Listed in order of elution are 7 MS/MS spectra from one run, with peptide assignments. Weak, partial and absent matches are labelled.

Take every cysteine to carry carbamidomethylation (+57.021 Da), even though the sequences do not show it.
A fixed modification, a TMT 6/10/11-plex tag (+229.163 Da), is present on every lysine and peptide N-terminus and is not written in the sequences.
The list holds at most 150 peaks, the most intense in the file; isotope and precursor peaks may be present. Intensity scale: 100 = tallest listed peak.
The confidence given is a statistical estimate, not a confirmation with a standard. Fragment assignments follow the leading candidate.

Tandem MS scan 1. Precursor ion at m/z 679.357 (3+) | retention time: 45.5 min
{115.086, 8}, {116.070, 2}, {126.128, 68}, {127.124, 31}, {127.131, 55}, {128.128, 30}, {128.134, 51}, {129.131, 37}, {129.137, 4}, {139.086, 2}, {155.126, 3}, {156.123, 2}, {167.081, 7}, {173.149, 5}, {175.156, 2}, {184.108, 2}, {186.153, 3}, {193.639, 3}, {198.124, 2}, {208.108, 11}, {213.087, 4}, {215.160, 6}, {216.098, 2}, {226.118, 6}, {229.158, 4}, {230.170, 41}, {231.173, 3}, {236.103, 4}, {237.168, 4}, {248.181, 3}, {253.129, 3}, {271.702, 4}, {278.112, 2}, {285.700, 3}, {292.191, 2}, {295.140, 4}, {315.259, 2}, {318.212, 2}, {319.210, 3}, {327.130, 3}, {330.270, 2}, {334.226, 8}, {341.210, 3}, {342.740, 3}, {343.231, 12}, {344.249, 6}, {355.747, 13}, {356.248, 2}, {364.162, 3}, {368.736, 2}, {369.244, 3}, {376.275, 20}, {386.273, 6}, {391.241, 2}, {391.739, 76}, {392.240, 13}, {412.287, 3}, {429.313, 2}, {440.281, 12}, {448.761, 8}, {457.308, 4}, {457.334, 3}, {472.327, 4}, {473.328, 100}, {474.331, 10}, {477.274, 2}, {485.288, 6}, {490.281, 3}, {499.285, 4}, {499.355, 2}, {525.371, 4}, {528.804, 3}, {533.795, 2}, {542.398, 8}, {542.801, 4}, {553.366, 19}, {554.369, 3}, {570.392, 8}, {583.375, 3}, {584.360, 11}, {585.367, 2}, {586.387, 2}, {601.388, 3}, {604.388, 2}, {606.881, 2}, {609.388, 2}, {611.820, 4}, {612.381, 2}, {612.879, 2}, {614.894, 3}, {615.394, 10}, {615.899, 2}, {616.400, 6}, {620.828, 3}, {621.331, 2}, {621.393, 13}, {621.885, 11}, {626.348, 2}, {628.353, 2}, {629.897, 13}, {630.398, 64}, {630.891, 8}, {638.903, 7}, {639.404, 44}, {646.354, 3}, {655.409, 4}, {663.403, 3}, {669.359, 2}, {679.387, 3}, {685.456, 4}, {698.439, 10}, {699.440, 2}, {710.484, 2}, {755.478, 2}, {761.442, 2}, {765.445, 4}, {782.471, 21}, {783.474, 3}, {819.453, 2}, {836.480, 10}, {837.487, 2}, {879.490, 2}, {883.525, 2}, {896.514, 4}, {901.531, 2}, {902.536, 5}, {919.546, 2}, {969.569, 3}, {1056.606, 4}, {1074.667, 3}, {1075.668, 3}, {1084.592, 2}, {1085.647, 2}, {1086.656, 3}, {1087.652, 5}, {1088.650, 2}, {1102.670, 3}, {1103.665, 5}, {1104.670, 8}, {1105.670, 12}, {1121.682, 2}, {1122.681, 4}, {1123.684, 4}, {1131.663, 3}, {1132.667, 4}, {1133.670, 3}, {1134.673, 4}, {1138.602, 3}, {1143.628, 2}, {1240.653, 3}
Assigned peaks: y1 +K = 376.275, y2 +P = 473.328, y2^2+ = 237.168, y3 +Q = 601.388, y4 +P = 698.439, b1 +R = 386.273, b1^2+ = 193.639, b2 +A = 457.308, b2^2+ = 229.158, b3 +L = 570.392, b3^2+ = 285.700, b4^2+ +P = 334.226, b5 +N[Deamidated] = 782.471, b5^2+ = 391.739, b6 +N = 896.514, b6^2+ = 448.761, y3-H2O = 583.375, y3-NH3 = 584.360, y4-NH3^2+ = 341.210, b2-NH3 = 440.281, b3-NH3 = 553.366, b5-NH3 = 765.445, b6-NH3 = 879.490, b7-H3PO4^2+ = 490.281, b8-H3PO4^2+ = 533.795, b10-H3PO4 = 1240.653, b10-H3PO4^2+ = 620.828, b11-H3PO4^2+ = 669.359, a2 = 429.313, a3 = 542.398, int. PQ-CO = 198.124, int. PN[Deamidated] = 213.087, int. PQ = 226.118, int. PN[Deamidated]N = 327.130, tag ion = 230.170, reporter = 126.128, reporter = 127.124, reporter = 127.131, reporter = 128.128, reporter = 128.134, reporter = 129.131, reporter = 129.137, tag ion isotope = 231.173, b5^2+ isotope = 392.240, y2 isotope = 474.331, b3-NH3 isotope = 554.369, y3-NH3 isotope = 585.367, b10-H3PO4^2+ isotope = 621.331, y4 isotope = 699.440, b5 isotope = 783.474
Putative IDs:
- RALPN[Deamidated]NT[Phospho]SSSPQPK: 75%

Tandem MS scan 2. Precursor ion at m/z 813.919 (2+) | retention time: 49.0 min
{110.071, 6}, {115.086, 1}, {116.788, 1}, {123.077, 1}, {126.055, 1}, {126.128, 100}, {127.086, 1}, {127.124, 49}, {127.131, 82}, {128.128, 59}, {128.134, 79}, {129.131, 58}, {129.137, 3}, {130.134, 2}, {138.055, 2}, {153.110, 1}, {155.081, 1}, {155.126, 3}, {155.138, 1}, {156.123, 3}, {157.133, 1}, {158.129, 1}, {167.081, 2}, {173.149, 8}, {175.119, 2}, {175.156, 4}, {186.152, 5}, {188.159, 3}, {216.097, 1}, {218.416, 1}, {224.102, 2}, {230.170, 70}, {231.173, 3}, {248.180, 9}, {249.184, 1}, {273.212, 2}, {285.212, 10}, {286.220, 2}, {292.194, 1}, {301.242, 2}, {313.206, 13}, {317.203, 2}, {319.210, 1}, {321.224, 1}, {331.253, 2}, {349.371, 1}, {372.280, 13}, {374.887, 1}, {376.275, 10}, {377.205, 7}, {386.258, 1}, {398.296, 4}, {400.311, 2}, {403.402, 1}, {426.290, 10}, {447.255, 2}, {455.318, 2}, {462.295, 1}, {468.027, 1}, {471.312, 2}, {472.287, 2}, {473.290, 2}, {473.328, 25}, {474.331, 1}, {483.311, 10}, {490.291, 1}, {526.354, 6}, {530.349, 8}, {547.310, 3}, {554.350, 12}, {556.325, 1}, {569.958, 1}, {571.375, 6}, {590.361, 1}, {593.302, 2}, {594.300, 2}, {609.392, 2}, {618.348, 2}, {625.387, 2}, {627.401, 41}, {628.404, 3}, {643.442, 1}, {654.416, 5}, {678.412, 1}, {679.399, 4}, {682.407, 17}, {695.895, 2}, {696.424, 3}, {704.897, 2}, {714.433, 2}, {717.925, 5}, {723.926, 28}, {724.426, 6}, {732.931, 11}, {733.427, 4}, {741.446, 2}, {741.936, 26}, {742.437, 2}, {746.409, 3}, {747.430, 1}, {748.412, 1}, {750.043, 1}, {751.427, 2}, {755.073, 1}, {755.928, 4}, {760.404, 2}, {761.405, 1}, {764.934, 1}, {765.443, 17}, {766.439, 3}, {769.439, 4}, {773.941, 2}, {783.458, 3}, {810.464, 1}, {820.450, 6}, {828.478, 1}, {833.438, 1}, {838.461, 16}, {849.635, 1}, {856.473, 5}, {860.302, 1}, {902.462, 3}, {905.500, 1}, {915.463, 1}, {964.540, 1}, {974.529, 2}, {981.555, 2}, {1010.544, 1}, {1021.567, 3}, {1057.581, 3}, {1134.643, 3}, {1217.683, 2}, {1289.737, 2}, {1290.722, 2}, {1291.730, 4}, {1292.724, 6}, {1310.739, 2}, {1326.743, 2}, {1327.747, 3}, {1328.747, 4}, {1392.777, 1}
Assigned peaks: y1 +K = 376.275, y2 +P = 473.328, y3 +G = 530.349, y4 +P = 627.401, b1 +M[Oxidation] = 377.205, b2 +I = 490.291, b3 +G = 547.310, b4 +A = 618.348, b5 +Q = 746.409, b6 +S = 833.438, y2-H2O = 455.318, y4-H2O = 609.392, y5-H3PO4 = 696.424, y6-H3PO4 = 783.458, b2-CH4SO = 426.290, b3-CH4SO = 483.311, b4-CH4SO = 554.350, b5-CH4SO = 682.407, b6-CH4SO = 769.439, b7-H3PO4 = 902.462, a2 = 462.295, precursor-H3PO4^2+ = 764.934, tag ion = 230.170, reporter = 126.128, reporter = 127.124, reporter = 127.131, reporter = 128.128, reporter = 128.134, reporter = 129.131, reporter = 129.137, reporter = 130.134, tag ion isotope = 231.173, y2 isotope = 474.331, y4 isotope = 628.404
Putative IDs:
- M[Oxidation]IGAQSS[Phospho]PGPK: 90%
- M[Oxidation]IGAQS[Phospho]SPGPK: 10%
Positional isomers that this scan does not fully resolve.

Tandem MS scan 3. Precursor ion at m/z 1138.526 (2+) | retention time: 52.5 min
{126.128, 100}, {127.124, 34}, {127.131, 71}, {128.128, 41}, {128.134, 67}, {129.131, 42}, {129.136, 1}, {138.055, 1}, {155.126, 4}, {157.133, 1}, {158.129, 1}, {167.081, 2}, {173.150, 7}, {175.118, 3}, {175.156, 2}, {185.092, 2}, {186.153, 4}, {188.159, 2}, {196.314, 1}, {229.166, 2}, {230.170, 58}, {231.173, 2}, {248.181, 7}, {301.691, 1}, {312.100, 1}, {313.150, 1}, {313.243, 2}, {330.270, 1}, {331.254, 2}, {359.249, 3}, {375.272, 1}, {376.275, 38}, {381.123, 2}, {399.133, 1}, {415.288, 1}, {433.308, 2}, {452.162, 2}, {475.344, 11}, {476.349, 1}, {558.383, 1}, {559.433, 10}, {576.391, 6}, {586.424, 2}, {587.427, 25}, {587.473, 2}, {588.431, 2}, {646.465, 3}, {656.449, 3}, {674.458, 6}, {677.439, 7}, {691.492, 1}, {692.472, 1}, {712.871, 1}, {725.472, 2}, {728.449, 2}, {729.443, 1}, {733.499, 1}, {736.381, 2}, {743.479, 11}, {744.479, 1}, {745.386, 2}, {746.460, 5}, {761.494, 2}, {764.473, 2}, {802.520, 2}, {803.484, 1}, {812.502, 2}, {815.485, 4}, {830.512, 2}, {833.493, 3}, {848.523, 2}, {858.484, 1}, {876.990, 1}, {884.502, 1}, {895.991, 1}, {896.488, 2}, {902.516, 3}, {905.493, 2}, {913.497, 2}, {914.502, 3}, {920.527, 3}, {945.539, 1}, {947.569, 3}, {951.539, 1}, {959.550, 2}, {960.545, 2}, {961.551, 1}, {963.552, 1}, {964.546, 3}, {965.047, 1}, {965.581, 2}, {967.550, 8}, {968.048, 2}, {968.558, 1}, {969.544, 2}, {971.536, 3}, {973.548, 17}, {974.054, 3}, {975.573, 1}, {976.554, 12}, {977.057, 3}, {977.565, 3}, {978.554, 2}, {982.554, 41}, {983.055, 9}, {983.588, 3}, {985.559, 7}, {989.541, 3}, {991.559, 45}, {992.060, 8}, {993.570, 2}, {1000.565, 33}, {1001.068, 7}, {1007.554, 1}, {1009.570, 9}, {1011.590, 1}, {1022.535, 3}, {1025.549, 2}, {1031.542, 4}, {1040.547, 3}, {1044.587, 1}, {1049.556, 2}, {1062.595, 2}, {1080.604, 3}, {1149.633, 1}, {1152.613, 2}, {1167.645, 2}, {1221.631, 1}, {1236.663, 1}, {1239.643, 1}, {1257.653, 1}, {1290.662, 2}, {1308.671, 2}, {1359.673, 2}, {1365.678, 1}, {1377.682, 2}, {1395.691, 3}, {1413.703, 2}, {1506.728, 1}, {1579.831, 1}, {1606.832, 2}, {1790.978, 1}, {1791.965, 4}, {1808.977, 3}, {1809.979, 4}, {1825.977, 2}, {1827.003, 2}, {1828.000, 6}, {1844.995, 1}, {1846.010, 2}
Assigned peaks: y1 +K = 376.275, y2 +V = 475.344, y3 +T = 576.391, y4 +T = 677.439, y5 +S = 764.473, b1 +K = 587.427, b2 +S = 674.458, b3 +S = 761.494, b4 +S = 848.523, b5 +Y = 1011.590, y1-NH3 = 359.249, y3-H2O = 558.383, y5-H2O = 746.460, y6-H3PO4 = 833.493, b2-H2O = 656.449, b3-H2O = 743.479, b4-H2O = 830.512, b5-H2O = 993.570, b6-H3PO4 = 1080.604, a1 = 559.433, a2 = 646.465, a3 = 733.499, a5 = 983.588, tag ion = 230.170, reporter = 126.128, reporter = 127.124, reporter = 127.131, reporter = 128.128, reporter = 128.134, reporter = 129.131, reporter = 129.136, tag ion isotope = 231.173, y2 isotope = 476.349, b1 isotope = 588.431, b3-H2O isotope = 744.479
Putative IDs:
- KSSSYS[Phospho]S[Phospho]S[Phospho]STTVK: 60%
- KSSSYS[Phospho]S[Phospho]SS[Phospho]TTVK: 25%
- KSSSYS[Phospho]SS[Phospho]S[Phospho]TTVK: 5%
Positional isomers that this scan does not fully resolve.

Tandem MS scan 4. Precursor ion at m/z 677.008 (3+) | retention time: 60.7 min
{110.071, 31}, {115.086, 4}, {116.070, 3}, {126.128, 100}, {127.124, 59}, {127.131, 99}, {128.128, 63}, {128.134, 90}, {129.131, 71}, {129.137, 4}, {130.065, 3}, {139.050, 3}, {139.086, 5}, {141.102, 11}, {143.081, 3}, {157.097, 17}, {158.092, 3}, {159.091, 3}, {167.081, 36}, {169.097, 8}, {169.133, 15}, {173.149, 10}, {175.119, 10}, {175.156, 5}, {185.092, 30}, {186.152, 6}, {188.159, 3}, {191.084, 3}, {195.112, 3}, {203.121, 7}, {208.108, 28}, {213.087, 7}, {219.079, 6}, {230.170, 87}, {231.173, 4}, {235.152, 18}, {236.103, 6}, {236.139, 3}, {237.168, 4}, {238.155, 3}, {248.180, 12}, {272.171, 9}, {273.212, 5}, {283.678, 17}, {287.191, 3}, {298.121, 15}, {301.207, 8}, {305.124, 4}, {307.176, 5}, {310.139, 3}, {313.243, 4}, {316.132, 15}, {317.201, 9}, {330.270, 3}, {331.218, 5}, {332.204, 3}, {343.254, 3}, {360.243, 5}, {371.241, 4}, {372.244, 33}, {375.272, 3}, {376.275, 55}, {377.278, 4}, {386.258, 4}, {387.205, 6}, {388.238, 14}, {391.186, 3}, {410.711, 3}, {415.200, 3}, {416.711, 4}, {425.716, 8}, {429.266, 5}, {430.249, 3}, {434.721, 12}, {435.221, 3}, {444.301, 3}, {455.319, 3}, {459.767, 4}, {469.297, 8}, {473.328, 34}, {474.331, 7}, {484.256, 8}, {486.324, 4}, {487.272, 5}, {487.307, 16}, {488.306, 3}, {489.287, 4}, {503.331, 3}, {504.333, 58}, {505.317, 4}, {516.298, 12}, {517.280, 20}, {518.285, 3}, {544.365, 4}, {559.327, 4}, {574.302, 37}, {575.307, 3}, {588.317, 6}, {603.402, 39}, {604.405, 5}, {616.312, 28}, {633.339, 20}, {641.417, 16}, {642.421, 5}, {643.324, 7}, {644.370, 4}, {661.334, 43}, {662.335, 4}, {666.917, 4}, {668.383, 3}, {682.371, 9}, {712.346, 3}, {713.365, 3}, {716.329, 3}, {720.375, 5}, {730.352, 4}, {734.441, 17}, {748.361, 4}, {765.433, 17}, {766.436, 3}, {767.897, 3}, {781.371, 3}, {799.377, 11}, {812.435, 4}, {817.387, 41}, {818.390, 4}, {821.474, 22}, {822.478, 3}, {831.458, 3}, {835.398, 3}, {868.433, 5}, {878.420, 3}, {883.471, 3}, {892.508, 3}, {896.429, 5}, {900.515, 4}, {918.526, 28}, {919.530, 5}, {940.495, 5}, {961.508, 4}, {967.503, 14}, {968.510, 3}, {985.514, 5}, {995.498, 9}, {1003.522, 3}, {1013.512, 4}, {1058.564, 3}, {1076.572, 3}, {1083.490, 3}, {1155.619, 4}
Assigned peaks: y1 +K = 376.275, y2 +Q = 504.333, y3 +V = 603.402, y4 +M = 734.441, y5 +S = 821.474, y6 +P = 918.526, y6^2+ = 459.767, b1 +S = 317.201, b2 +A = 388.238, b3 +Q[Deamidated] = 517.280, b4 +G = 574.302, y2-H2O = 486.324, y2-NH3 = 487.307, y6-H2O = 900.515, y12-NH3^2+ = 748.361, b5-H3PO4 = 643.324, b6-H3PO4 = 730.352, b7-H3PO4 = 817.387, b9-H3PO4 = 1013.512, a2 = 360.243, a3 = 489.287, int. PSM-H2O = 298.121, int. PSM = 316.132, int. VPSM = 415.200, tag ion = 230.170, reporter = 126.128, reporter = 127.124, reporter = 127.131, reporter = 128.128, reporter = 128.134, reporter = 129.131, reporter = 129.137, tag ion isotope = 231.173, y1 isotope = 377.278, y2-NH3 isotope = 488.306, b3 isotope = 518.285, b4 isotope = 575.307, y3 isotope = 604.405, b7-H3PO4 isotope = 818.390, y5 isotope = 822.478, y6 isotope = 919.530
Putative IDs:
- SAQ[Deamidated]GS[Phospho]SSPVPSMVQK: 90%

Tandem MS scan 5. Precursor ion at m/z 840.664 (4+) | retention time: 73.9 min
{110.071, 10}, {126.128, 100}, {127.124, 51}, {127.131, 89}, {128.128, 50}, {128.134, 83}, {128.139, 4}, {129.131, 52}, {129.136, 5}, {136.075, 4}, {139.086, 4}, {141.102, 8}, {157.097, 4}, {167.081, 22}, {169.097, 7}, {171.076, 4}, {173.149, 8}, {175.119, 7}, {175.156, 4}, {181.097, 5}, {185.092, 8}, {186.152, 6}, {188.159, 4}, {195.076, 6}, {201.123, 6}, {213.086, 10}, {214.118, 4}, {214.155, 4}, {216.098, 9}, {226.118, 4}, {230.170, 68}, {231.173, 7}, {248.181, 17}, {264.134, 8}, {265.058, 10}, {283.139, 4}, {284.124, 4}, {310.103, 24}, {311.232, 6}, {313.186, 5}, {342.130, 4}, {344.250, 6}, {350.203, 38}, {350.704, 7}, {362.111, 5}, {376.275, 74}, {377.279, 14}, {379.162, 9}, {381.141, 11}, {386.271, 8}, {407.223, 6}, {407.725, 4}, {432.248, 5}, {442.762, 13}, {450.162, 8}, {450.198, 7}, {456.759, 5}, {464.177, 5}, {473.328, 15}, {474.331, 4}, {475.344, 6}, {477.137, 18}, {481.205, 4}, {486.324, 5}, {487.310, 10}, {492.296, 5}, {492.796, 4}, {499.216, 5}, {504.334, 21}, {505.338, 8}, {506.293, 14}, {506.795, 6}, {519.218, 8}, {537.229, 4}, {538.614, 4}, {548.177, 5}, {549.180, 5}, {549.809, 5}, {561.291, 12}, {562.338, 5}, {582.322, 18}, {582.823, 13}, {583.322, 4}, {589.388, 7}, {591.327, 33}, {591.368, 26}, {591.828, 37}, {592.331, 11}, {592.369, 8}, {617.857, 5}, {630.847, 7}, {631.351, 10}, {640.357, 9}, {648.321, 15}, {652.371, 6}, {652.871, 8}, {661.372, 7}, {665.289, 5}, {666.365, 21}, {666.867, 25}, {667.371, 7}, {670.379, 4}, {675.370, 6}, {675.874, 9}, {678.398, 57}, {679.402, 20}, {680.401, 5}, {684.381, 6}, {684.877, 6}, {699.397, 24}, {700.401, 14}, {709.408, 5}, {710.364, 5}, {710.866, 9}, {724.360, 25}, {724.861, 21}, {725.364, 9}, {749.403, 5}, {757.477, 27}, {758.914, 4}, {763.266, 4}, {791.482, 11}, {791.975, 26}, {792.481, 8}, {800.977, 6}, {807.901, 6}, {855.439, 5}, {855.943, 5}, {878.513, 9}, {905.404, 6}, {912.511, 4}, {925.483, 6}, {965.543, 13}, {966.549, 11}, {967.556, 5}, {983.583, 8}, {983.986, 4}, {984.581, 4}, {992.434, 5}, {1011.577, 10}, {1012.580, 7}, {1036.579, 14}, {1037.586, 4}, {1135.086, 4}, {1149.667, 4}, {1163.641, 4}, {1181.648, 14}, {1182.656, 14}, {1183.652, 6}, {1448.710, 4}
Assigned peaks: y1 +K = 376.275, y2 +Q = 504.334, y3 +S = 591.368, y4 +S = 678.398, y5 +L = 791.482, y6 +S = 878.513, y7 +S = 965.543, y8 +A = 1036.579, y9 +L = 1149.667, b1 +R = 386.271, b4 +TPN[Deamidated] = 699.397, b4^2+ = 350.203, b5^2+ +N = 407.223, b6 +V = 912.511, b6^2+ = 456.759, b7 +V = 1011.577, b7^2+ = 506.293, y2-H2O = 486.324, y4-NH3 = 661.372, y10-NH3^2+ = 630.847, a7 = 983.583, int. PDA = 284.124, int. NVV = 313.186, int. PDASQ = 499.216, tag ion = 230.170, reporter = 126.128, reporter = 127.124, reporter = 127.131, reporter = 128.128, reporter = 128.134, reporter = 128.139, reporter = 129.131, reporter = 129.136, tag ion isotope = 231.173, b4^2+ isotope = 350.704, y1 isotope = 377.279, b5^2+ isotope = 407.725, y2 isotope = 505.338, b7^2+ isotope = 506.795, y3 isotope = 592.369, y10-NH3^2+ isotope = 631.351, y4 isotope = 679.402, y4 2nd isotope = 680.401, b4 isotope = 700.401, y5 isotope = 792.481, y7 isotope = 966.549, y7 2nd isotope = 967.556, a7 isotope = 984.581, b7 isotope = 1012.580, y8 isotope = 1037.586
Putative IDs:
- RTPN[Deamidated]NVVS[Phospho]T[Phospho]PAPSPDASQLASSLSSQK via the M+1 peak: 90%

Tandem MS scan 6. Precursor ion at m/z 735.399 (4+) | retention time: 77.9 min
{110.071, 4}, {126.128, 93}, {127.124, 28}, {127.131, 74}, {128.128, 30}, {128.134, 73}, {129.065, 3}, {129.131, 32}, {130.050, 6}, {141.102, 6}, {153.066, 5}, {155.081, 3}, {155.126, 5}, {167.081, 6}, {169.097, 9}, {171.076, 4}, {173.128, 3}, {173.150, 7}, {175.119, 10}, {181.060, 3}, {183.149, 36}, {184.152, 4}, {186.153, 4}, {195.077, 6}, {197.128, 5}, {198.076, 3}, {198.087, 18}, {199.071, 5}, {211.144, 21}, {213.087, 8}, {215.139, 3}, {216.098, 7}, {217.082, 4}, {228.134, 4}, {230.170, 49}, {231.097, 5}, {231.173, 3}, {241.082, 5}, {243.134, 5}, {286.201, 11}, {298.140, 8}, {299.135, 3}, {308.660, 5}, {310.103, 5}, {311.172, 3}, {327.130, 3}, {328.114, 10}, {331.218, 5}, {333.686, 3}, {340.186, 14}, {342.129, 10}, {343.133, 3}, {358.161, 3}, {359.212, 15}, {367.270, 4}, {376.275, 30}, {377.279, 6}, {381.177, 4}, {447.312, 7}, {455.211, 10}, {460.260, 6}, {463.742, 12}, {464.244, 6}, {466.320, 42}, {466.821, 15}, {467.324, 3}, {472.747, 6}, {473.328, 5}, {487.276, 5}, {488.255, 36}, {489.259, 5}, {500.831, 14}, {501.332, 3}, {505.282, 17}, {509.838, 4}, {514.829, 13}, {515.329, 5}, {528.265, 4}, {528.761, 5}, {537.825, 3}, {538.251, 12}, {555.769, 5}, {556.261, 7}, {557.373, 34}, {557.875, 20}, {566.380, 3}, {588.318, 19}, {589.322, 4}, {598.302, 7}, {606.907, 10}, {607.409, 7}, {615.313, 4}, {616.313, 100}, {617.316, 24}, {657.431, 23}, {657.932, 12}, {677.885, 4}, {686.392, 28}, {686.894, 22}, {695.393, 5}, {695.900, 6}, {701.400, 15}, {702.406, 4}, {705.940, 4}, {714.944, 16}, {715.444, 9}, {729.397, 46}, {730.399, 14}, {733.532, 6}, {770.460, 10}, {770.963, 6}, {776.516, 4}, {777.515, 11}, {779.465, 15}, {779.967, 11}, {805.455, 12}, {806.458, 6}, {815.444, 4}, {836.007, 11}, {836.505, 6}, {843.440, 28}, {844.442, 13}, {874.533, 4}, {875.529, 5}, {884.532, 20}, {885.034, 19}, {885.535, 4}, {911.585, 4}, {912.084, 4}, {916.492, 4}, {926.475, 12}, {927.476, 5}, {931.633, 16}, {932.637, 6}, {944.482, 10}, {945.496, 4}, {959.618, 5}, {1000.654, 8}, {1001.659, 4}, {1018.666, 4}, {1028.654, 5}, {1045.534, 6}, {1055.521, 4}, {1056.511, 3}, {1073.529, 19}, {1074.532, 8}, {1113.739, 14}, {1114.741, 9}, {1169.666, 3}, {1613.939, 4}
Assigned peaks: y1 +K = 376.275, y2 +K = 733.532, y2^2+ = 367.270, y4 +PT = 931.633, y4^2+ = 466.320, y5 +S = 1018.666, y5^2+ = 509.838, y6^2+ +L = 566.380, b1 +Q[Deamidated] = 359.212, b2 +E = 488.255, b3 +Q = 616.313, b4 +I = 729.397, b5 +N = 843.440, y5-H2O = 1000.654, y5-H2O^2+ = 500.831, y6-H2O = 1113.739, y6-H2O^2+ = 557.373, y7-H2O^2+ = 606.907, y8-H2O^2+ = 657.431, y9-H2O^2+ = 714.944, y10-H2O^2+ = 779.465, y11-H2O^2+ = 836.007, y12-H2O^2+ = 884.532, b3-H2O = 598.302, b6-H3PO4 = 926.475, b7-H3PO4 = 1055.521, a1 = 331.218, a2 = 460.260, a3 = 588.318, a4 = 701.400, a5 = 815.444, int. PL-CO = 183.149, int. DT-H2O = 199.071, int. PL = 211.144, int. LE-CO = 215.139, int. DT = 217.082, int. IN = 228.134, int. LE = 243.134, int. EPL = 340.186, int. LED = 358.161, int. PLED = 455.211, int. PLEDT = 556.261, tag ion = 230.170, reporter = 126.128, reporter = 127.124, reporter = 127.131, reporter = 128.128, reporter = 128.134, reporter = 129.131, int. PL-CO isotope = 184.152, tag ion isotope = 231.173, y1 isotope = 377.279, y4^2+ isotope = 466.821, y4^2+ 2nd isotope = 467.324, b2 isotope = 489.259, y5-H2O^2+ isotope = 501.332, y6-H2O^2+ isotope = 557.875, a3 isotope = 589.322, y7-H2O^2+ isotope = 607.409, b3 isotope = 617.316, y8-H2O^2+ isotope = 657.932, a4 isotope = 702.406, y9-H2O^2+ isotope = 715.444, b4 isotope = 730.399, y10-H2O^2+ isotope = 779.967, y11-H2O^2+ isotope = 836.505, b5 isotope = 844.442, y12-H2O^2+ isotope = 885.034, y12-H2O^2+ 2nd isotope = 885.535, b6-H3PO4 isotope = 927.476, y4 isotope = 932.637, y5-H2O isotope = 1001.659, y6-H2O isotope = 1114.741
Putative IDs:
- Q[Deamidated]EQINT[Phospho]EPLEDTVLSPTKK: 45%

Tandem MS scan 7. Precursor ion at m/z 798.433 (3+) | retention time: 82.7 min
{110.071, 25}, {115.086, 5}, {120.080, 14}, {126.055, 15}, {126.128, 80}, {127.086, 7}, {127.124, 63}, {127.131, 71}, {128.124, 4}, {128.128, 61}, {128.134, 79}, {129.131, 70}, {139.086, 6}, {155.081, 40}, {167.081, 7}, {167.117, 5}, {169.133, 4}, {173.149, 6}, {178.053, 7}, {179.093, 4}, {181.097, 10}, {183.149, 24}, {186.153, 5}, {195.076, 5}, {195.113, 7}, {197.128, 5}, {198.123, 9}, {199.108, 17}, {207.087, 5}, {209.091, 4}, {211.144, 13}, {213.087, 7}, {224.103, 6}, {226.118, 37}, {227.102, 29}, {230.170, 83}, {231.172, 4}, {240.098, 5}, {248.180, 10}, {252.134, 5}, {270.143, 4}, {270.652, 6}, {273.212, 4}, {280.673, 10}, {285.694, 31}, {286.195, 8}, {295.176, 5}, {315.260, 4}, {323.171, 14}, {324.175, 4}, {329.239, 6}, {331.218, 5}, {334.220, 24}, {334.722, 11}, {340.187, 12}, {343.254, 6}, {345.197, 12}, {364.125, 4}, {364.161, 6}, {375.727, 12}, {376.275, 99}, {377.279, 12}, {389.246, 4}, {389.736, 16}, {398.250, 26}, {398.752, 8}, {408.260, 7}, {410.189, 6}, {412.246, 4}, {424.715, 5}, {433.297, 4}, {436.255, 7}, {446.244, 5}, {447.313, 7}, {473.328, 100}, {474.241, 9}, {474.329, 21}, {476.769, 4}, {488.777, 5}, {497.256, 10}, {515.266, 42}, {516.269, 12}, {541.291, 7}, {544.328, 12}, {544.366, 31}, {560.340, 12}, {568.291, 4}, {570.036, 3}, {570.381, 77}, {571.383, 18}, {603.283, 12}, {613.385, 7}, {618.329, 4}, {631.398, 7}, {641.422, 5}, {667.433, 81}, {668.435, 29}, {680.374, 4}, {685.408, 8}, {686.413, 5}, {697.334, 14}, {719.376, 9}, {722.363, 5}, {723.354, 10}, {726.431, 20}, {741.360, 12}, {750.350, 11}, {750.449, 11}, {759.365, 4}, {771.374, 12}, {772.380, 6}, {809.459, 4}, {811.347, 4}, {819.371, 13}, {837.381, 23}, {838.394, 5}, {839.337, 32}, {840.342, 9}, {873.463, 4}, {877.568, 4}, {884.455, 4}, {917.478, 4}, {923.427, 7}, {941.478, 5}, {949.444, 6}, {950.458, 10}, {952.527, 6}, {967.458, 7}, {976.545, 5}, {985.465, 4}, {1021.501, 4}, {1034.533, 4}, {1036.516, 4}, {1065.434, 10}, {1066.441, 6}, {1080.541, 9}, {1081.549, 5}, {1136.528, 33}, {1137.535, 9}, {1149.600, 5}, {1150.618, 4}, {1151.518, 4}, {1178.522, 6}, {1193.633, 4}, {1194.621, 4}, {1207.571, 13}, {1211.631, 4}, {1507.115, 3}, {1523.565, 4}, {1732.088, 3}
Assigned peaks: y1 +K = 376.275, y2 +P = 473.328, y3 +P = 570.381, y3^2+ = 285.694, y4 +P = 667.433, y4^2+ = 334.220, y6 +PL = 877.568, b1 +D = 345.197, b2 +T = 446.244, b5 +S[Phospho]PE = 839.337, b7 +PE = 1065.434, b8 +L = 1178.522, b3-H3PO4 = 515.266, b5-H3PO4 = 741.360, b7-H3PO4 = 967.458, b8-H3PO4 = 1080.541, b9-H3PO4 = 1193.633, a5 = 811.347, int. PGA = 226.118, int. PGAP = 323.171, int. PEL = 340.187, int. PGAPL = 436.255, tag ion = 230.170, reporter = 126.128, reporter = 127.124, reporter = 127.131, reporter = 128.124, reporter = 128.128, reporter = 128.134, reporter = 129.131, tag ion isotope = 231.172, y3^2+ isotope = 286.195, int. PGAP isotope = 324.175, y4^2+ isotope = 334.722, y1 isotope = 377.279, y2 isotope = 474.329, b3-H3PO4 isotope = 516.269, y3 isotope = 571.383, y4 isotope = 668.435, b5 isotope = 840.342, b7 isotope = 1066.441, b8-H3PO4 isotope = 1081.549
Putative IDs:
- DTS[Phospho]PEPELLPGAPLPPPK: 98%

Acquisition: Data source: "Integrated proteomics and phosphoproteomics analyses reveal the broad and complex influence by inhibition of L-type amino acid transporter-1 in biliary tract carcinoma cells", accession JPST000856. Sample origin: Homo sapiens. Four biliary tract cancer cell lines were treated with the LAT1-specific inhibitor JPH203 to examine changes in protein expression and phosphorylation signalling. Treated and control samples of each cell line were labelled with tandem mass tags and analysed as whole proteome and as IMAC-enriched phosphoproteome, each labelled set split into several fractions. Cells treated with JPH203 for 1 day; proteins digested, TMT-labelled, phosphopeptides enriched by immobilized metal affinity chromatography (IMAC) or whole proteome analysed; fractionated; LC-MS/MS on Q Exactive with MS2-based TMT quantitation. Cleaved with trypsin. Note that the instrument was Q Exactive.